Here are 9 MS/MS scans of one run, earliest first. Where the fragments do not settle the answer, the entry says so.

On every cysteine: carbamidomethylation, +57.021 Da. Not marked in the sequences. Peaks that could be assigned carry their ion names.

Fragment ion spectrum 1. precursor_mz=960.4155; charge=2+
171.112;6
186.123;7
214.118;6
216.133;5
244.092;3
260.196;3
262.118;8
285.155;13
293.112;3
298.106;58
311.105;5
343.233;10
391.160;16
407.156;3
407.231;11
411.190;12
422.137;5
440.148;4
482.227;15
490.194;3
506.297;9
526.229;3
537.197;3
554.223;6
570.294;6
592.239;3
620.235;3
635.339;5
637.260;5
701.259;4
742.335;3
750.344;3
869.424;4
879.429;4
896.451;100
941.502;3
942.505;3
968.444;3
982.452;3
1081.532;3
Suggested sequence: unidentified

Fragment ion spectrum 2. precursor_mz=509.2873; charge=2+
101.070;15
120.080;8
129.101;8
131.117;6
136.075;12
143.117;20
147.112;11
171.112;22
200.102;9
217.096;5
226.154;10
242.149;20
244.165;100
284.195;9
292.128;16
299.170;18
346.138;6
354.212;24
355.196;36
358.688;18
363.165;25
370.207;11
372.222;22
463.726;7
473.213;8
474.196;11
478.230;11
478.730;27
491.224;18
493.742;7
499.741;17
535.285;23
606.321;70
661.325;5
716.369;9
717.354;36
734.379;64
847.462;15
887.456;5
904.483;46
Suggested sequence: unknown

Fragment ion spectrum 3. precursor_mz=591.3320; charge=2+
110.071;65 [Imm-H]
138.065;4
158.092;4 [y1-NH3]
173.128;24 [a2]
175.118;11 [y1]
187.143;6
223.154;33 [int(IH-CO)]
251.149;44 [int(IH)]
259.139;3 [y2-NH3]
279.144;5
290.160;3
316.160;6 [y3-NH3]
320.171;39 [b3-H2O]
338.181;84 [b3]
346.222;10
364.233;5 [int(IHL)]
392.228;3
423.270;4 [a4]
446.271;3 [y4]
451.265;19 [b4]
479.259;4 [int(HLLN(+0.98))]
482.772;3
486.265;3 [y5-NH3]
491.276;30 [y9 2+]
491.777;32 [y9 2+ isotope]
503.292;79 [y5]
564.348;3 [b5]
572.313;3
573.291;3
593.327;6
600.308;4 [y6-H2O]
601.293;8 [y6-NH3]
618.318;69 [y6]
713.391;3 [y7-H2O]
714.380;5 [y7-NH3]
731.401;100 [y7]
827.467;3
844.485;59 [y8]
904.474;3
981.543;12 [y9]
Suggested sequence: SIHLLN(+0.98)GLGTR [very strong, 99%]

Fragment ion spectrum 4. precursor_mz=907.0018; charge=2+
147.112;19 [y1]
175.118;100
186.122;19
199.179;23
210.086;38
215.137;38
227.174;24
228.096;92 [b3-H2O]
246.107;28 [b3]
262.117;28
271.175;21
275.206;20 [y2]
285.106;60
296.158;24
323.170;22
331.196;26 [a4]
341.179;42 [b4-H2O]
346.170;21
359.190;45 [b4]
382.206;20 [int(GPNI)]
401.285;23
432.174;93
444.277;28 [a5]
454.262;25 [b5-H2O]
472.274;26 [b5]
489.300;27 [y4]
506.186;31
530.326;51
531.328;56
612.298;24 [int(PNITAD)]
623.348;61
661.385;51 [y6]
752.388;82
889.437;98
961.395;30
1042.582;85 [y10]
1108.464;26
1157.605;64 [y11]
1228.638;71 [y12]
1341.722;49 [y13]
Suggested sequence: GSTLLLADGPNITADVKK [very strong, 99%]

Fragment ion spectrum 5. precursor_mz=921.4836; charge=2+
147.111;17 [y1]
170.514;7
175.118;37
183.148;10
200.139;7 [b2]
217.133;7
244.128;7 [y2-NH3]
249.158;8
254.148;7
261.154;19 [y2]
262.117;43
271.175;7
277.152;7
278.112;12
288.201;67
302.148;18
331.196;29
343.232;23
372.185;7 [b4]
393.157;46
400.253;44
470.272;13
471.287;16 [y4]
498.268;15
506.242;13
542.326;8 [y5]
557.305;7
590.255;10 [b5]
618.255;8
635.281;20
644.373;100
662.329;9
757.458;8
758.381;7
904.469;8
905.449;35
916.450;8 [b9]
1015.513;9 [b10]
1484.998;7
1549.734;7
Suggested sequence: KAGDW(+31.99)GGIVVLGDAPINK [weak, 40%]

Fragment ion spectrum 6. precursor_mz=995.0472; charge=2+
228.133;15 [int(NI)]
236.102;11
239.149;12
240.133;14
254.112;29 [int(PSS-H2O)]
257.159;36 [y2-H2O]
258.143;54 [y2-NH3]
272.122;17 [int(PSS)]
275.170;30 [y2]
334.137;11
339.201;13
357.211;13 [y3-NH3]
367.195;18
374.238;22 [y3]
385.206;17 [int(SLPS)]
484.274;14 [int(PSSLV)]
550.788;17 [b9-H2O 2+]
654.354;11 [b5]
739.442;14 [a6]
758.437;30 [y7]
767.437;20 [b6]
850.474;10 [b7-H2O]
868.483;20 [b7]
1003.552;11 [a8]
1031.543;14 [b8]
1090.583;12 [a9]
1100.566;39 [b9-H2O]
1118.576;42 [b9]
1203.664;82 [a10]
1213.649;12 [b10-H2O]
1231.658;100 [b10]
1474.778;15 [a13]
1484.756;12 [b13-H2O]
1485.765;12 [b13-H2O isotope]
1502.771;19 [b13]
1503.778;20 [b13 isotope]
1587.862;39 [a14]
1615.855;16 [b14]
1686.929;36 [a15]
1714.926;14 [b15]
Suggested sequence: (+42.01)-LREVNITYSLPSSLVQK [weak, 40%]

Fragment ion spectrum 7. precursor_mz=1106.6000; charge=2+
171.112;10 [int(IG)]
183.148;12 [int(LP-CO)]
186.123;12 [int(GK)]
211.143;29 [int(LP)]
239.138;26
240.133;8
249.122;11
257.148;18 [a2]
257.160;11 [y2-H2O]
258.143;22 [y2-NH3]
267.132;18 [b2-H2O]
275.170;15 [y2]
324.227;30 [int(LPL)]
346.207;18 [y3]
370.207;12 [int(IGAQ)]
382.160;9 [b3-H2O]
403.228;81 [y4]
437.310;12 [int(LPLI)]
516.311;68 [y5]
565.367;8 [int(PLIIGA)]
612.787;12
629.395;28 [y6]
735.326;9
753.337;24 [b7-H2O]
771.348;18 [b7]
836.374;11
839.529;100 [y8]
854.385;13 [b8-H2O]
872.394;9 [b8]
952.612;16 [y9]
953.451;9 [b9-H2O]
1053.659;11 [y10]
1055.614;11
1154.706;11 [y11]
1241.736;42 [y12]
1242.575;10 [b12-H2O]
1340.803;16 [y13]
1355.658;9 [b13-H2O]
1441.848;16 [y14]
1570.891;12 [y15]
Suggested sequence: (+42.01)-EIDGGKETVSTTLPLIIGAQK [weak, 60%]

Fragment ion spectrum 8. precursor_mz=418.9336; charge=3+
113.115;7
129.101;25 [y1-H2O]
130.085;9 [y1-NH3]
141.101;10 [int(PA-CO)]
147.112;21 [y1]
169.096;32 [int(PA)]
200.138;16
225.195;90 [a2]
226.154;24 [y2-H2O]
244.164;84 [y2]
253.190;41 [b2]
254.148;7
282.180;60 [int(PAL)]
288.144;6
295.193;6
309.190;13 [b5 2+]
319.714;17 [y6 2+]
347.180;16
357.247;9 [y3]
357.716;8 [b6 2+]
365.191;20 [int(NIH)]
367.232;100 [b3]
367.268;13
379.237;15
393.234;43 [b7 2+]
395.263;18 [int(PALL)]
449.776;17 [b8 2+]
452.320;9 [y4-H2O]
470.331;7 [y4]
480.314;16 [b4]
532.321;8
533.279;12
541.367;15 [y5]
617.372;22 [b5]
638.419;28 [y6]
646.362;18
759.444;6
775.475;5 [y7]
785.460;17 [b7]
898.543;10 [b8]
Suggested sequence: (+26.02)-IINIHPALLPK [strong, 90%]

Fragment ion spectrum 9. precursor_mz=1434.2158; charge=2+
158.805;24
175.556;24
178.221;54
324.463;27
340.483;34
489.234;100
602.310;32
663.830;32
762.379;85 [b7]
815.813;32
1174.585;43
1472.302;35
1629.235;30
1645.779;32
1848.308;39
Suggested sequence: TIFVDGEMFSWHGSRLLKAFSYFK as its M+1 isotope [weak, 60%]

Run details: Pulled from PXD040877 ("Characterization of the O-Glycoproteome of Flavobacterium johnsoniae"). The specimen is from Flavobacterium johnsoniae UW101. Conditions of this sample: strain: UW101; material: soluble fraction; extract: SDS-PAGE gel bands, trypsin digest. Digested with trypsin. Which instrument? Orbitrap Fusion Lumos.